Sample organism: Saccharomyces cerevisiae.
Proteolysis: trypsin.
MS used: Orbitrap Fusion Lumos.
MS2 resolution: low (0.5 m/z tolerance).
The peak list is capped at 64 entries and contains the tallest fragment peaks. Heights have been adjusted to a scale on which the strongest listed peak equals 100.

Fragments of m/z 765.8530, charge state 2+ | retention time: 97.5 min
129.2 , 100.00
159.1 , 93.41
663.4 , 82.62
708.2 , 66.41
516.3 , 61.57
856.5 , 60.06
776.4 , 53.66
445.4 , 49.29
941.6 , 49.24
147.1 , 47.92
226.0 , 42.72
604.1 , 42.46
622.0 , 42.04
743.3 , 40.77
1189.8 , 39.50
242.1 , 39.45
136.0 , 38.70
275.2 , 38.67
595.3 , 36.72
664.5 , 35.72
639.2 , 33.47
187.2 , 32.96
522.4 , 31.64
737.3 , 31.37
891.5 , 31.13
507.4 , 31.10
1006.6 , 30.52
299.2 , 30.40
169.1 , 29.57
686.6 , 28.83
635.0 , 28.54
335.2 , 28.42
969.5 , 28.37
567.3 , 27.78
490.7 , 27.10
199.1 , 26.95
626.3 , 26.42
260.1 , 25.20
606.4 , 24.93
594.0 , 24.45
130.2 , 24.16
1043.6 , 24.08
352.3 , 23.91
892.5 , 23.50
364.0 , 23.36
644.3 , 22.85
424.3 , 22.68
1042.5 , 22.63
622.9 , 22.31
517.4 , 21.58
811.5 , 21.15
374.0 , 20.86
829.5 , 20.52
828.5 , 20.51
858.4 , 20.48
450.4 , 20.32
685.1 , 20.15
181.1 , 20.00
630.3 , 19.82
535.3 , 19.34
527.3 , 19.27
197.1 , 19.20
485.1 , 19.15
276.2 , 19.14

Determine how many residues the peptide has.
Number of residues: 14.

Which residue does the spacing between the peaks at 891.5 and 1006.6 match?
Gap: 115.1 | Match: aspartate (D) | Residue mass: 115.0

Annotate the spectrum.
{"y1": 147.1, "y2": 275.2, "y4": 445.4, "y5": 516.3, "y6": 663.4, "y7": 776.4, "y8": 891.5, "y9": 1006.6, "y1-H2O": 129.2, "y12-H3PO4": 1189.8, "y12-H3PO4^2": 595.3, "b2-H2O": 226.0, "b6-H2O": 622.0, "y12^2 or b13-H3PO4^2": 644.3, "y5 13C": 517.4, "b6-H2O 13C": 622.9, "y6 13C": 664.5}

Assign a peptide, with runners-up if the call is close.
ENGS[Phospho]GDDLFAGLKK
Match confidence: 99%

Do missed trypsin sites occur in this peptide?
Missed after K13; count 1.

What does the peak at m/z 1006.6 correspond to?
The signal at m/z 1006.6 is annotated y9: the last 9 residues (DDLFAGLKK), charge 1+.

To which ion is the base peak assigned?
m/z 129.2 is labelled y1-H2O, which refers to the last residue (K), charge 1+ after loss of water.